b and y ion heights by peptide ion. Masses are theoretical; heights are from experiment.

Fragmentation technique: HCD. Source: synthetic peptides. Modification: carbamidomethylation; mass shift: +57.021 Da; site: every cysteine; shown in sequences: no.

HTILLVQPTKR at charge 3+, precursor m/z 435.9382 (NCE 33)
(175.119, 33) <y1>
(239.114, 14) <b2>
(251.161, 8) <y4++>
(303.214, 3) <y2>
(352.198, 10) <b3>
(404.262, 9) <y3>
(421.266, 3) <y7++>
(465.282, 36) <b4>
(501.314, 100) <y4>
(534.350, 2) <y9++>
(578.366, 35) <b5>
(629.373, 16) <y5>
(677.434, 6) <b6>
(728.441, 8) <y6>
(841.525, 3) <y7>
(954.609, 1) <y8>

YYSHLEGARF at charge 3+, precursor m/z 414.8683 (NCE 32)
(166.086, 10) <y1>
(322.187, 3) <y2>
(393.224, 3) <y3>
(415.219, 71) <y7++>
(450.246, 51) <y4>
(458.735, 38) <y8++>
(540.267, 19) <y9++>
(551.225, 1) <b4>
(579.289, 85) <y5>
(692.373, 100) <y6>
(829.432, 11) <y7>
(916.464, 5) <y8>

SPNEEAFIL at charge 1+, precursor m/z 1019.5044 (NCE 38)
(185.092, 67) <b2>
(299.135, 36) <b3>
(428.178, 100) <b4>
(557.220, 67) <b5>
(628.257, 38) <b6>

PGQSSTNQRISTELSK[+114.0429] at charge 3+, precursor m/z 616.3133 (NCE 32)
(155.081, 24) <b2>
(261.156, 85) <y1>
(283.140, 47) <b3>
(348.188, 80) <y2>
(370.172, 12) <b4>
(457.204, 3) <b5>
(461.272, 10) <y3>
(478.731, 13) <b9++>
(535.273, 11) <b10++>
(578.789, 12) <b11++>
(588.323, 3) <y9++>
(629.313, 11) <b12++>
(672.295, 4) <b7>
(693.834, 100) <b13++>
(750.376, 36) <b14++>
(782.900, 5) <y13++>
(793.892, 24) <b15++>
(846.929, 19) <y14++>
(875.440, 9) <y15++>
(956.454, 5) <b9>
(1069.538, 6) <b10>
(1156.571, 4) <b11>
(1175.638, 2) <y9>
(1257.618, 3) <b12>
(1386.661, 10) <b13>

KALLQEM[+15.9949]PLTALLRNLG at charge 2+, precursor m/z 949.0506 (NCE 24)
(313.223, 11) <b3>
(426.307, 24) <b4>
(459.267, 14) <y4>
(554.366, 11) <b5>
(572.352, 11) <y5>
(683.409, 19) <b6>
(685.436, 11) <y6>
(756.473, 11) <y7>
(797.971, 24) <b14++>
(830.444, 24) <b7>
(849.485, 16) <y15++>
(854.993, 19) <b15++>
(857.520, 16) <y8>
(885.003, 19) <y16++>
(911.535, 100) <b16++>
(1040.581, 5) <b9>
(1067.657, 49) <y10>
(1141.629, 5) <b10>
(1214.693, 19) <y11>
(1325.750, 5) <b12>
(1343.735, 14) <y12>

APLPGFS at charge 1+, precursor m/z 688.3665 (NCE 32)
(169.097, 14) <b2>
(253.118, 15) <y2>
(282.181, 6) <b3>
(310.140, 4) <y3>
(379.234, 2) <b4>
(407.193, 100) <y4>
(436.255, 1) <b5>
(520.277, 6) <y5>
(583.324, 4) <b6>
(617.329, 2) <y6>

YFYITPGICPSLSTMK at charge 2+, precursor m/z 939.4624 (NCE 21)
(311.139, 17) <b2>
(379.201, 2) <y3>
(466.233, 2) <y4>
(474.202, 33) <b3>
(587.286, 13) <b4>
(595.799, 12) <y11++>
(646.323, 11) <y12++>
(688.334, 30) <b5>
(702.865, 1) <y13++>
(763.402, 5) <y7>
(784.397, 9) <y14++>
(785.387, 4) <b6>
(923.432, 10) <y8>
(955.492, 5) <b8>
(1036.517, 2) <y9>
(1093.538, 4) <y10>
(1115.523, 2) <b9>
(1190.591, 100) <y11>
(1291.638, 34) <y12>
(1404.723, 8) <y13>
(1567.786, 2) <y14>

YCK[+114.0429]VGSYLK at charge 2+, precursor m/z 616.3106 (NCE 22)
(147.113, 26) <y1>
(260.197, 11) <y2>
(324.101, 64) <b2>
(423.260, 9) <y3>
(454.764, 7) <y7++>
(510.292, 10) <y4>
(534.779, 60) <y8++>
(543.258, 6) <b8++>
(566.239, 45) <b3>
(567.314, 80) <y5>
(665.308, 50) <b4>
(666.382, 66) <y6>
(722.329, 6) <b5>
(809.361, 7) <b6>
(908.520, 100) <y7>
(972.424, 10) <b7>
(1068.551, 7) <y8>
(1085.508, 29) <b8>

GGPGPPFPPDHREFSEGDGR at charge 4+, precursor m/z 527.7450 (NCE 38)
(115.050, 3) <b2>
(175.119, 10) <y1>
(212.103, 7) <b3>
(232.140, 65) <y2>
(269.124, 10) <b4>
(366.177, 9) <b5>
(404.189, 11) <y4>
(463.230, 1) <b6>
(467.876, 6) <y12+++>
(500.227, 16) <y13+++>
(526.741, 3) <y9++>
(533.231, 3) <y5>
(595.271, 100) <y10++>
(610.298, 4) <b7>
(613.952, 3) <y16+++>
(620.263, 3) <y6>
(645.287, 1) <b19+++>
(652.784, 9) <y11++>
(701.311, 40) <y12++>
(749.837, 36) <y13++>
(767.332, 4) <y7>
(823.371, 8) <y14++>
(871.898, 19) <y15++>
(896.374, 7) <y8>

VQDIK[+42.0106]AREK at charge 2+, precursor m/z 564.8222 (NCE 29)
(147.113, 5) <y1>
(228.134, 34) <b2>
(276.155, 2) <y2>
(337.203, 2) <y5++>
(343.161, 25) <b3>
(393.745, 5) <y6++>
(432.257, 6) <y3>
(451.259, 10) <y7++>
(456.245, 4) <b4>
(503.294, 17) <y4>
(515.288, 39) <y8++>
(626.351, 2) <b5>
(673.399, 31) <y5>
(786.483, 23) <y6>
(853.489, 3) <b7>
(901.510, 100) <y7>
(982.532, 5) <b8>
(1029.569, 6) <y8>

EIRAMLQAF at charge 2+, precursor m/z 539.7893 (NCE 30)
(166.086, 100) <y1>
(237.123, 72) <y2>
(301.160, 5) <b5++>
(357.702, 6) <b6++>
(365.182, 6) <y3>
(421.731, 18) <b7++>
(457.250, 10) <b8++>
(601.313, 21) <b5>
(714.397, 57) <b6>
(842.455, 97) <b7>
(913.492, 43) <b8>